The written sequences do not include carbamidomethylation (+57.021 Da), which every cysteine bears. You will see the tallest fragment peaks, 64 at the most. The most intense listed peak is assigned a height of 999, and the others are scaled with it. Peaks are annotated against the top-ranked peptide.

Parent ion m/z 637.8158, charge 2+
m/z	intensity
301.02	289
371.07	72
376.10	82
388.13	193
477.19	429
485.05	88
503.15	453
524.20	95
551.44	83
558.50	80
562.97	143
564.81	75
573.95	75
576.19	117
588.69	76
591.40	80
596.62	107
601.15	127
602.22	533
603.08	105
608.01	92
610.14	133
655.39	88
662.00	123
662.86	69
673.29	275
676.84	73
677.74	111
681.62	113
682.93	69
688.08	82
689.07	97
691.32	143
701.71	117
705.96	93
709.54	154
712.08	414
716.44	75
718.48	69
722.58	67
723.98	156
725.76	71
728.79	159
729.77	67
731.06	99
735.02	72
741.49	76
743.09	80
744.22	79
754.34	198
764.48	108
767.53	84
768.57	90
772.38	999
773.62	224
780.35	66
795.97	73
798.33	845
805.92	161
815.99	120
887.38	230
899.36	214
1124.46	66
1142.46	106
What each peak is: 772.38 = b7, 798.33 = y8, 602.22 = y6, 503.15 = y5, 477.19 = b4, 301.02 = y3, 673.29 = b6, 887.38 = b8, 899.36 = y9, 754.34 = b7-H2O, 388.13 = y4, 1142.46 = b11, 603.08 = y6 M+1, 376.10 = b3, 371.07 = y4-NH3, 1124.46 = b11-H2O, 780.35 = y8-H2O
First choice: DIFTPVVDSPAN, 0.99
Modifications: none
Chemical formula: C57H87N13O20
Precursor mass error: -1.6 ppm
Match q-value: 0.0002
Order taken from the database: D1-F3, P5-V6, P10-A11

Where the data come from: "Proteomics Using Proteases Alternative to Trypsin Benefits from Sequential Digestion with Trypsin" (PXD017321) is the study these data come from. Species: Schizosaccharomyces pombe OY26. Conditions of this sample: strain: oy26; material: whole cell lysate; extract: in-gel digest with AspN. Protease: Asp-N. Instrument = LTQ Orbitrap Elite; fragmentation = CID. Fragments were measured at unit resolution, so match them within 0.5 m/z.